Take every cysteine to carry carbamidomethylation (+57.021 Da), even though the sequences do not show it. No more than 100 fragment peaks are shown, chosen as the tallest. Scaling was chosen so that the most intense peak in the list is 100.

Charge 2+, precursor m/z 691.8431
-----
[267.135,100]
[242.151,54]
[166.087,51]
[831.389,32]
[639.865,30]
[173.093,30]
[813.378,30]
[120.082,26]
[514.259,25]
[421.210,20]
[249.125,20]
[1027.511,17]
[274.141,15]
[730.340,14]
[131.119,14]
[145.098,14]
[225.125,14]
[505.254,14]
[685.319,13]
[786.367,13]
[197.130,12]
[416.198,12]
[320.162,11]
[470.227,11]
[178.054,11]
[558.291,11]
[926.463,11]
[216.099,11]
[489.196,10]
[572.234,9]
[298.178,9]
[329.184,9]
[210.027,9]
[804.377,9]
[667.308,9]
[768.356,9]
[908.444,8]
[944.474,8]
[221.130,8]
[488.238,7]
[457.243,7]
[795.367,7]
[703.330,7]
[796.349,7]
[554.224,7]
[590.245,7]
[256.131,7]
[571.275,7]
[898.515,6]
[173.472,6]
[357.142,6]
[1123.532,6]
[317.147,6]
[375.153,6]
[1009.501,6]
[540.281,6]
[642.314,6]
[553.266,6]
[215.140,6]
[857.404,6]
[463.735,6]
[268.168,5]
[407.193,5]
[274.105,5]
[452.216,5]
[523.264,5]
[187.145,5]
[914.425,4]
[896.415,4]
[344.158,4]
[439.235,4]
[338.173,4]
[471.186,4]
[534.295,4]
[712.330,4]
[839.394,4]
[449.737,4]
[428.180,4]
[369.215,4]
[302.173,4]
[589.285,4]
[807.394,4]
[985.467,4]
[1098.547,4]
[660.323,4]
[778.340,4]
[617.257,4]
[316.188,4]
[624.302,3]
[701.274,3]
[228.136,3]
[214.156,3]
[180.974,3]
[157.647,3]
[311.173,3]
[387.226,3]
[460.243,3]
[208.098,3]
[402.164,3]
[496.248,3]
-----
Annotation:
166.09 → y_1 +F
267.14 → y_2 +T
338.17 → y_3 +A
242.15 → b_2 +IQ
329.18 → b_3 +S
457.24 → b_4 +Q
558.29 → b_5 +T
730.34 → b_7 +GD
831.39 → b_8 +T
944.47 → b_9 +I
249.13 → y_2-H2O
320.16 → y_3-H2O
421.21 → y_4-H2O
534.30 → y_5-H2O
807.39 → y_8-H2O
908.44 → y_9-H2O
1123.53 → y_11-H2O
225.13 → b_2-NH3
311.17 → b_3-H2O
439.24 → b_4-H2O
540.28 → b_5-H2O
712.33 → b_7-H2O
813.38 → b_8-H2O
1027.51 → b_10-H2O
1098.55 → b_11-H2O
214.16 → a_2
145.10 → internal TA-CO
173.09 → internal TA
187.15 → internal TI-CO
197.13 → internal TI-H2O
215.14 → internal TI
216.10 → internal QS
256.13 → internal TAT-H2O
274.11 → internal TGD
274.14 → internal TAT
298.18 → internal TIT-H2O
316.19 → internal TIT
317.15 → internal SQT
344.16 → internal QSQ
375.15 → internal TGDT
387.23 → internal TITA
402.16 → internal QTGD
120.08 → Imm-F
Possible identities:
#1 IQSQTGDTITATF (secure)
Mods: none | Formula: C59H95N15O23 | Calculated monoisotopic mass: 1381.6725 Da | Intensity explained: 60% | From protein: S-layer protein (KsCSTR_09970, A0A6G7GLF5) | Observed mass: 1381.672 Da

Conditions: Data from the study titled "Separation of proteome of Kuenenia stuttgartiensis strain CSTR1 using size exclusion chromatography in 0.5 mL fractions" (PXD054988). Sample origin: Candidatus Kuenenia stuttgartensis. Sample conditions: run type: fraction series; strain: CSTR1; material: cell extract; extract: size exclusion fraction F4 (0.5 mL); fraction: F4. Proteins were cut into peptides with trypsin. The instrument in this experiment was Orbitrap Fusion; ions were fragmented by HCD.